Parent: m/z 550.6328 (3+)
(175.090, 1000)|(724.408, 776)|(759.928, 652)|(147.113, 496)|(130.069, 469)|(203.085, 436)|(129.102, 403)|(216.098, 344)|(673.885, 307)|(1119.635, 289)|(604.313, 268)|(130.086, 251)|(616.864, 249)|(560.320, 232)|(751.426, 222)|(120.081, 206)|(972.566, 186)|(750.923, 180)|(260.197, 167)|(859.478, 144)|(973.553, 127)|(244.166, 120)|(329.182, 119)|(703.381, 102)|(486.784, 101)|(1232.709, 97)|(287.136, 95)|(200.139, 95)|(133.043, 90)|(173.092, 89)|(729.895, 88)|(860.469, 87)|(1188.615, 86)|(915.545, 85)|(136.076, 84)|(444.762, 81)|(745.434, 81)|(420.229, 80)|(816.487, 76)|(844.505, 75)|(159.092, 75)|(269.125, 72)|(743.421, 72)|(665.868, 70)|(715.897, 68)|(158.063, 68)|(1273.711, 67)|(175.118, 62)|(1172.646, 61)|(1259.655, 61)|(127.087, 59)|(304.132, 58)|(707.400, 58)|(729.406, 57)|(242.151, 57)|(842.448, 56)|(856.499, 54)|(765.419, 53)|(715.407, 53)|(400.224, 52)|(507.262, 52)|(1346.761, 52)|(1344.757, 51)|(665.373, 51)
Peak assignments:
175.090	a2
724.408	y12^2
759.928	y13^2
147.113	y1
203.085	b2
129.102	y1-H2O
216.098	internal TN
673.885	y11^2
1119.635	y9
604.313	y5
130.086	y1-NH3
616.864	y10^2
560.320	y9^2
751.426	y13-H2O^2+i
120.081	imm. F
972.566	y8
750.923	y13-H2O^2
260.197	y2
859.478	y7
329.182	internal TNL
703.381	y6
486.784	y8^2
1232.709	y10
287.136	internal ATN
133.043	imm. C(cam)
173.092	internal AT
420.229	y3
269.125	internal ATN-H2O
665.868	y11-NH3^2+i
715.897	y12-NH3^2
304.132	b3
842.448	y7-NH3
715.407	y12-H2O^2
507.262	y4
1346.761	y11
665.373	y11-NH3^2
Peptide matches:
- MATNLFIRVPSC[+57.0215]LK: very strong, 99%
Modified residues: carbamidomethylation on C12
Chemical formula: C73H124N20O19S2
Mass error: -1.7 ppm
Measured neutral mass: 1648.877 Da
Residues whose order the peaks leave open: none

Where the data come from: The specimen is from Dicentrarchus labrax. Sample details: material: blood serum. Digestion was done with trypsin. Data were collected on Orbitrap Exploris 480.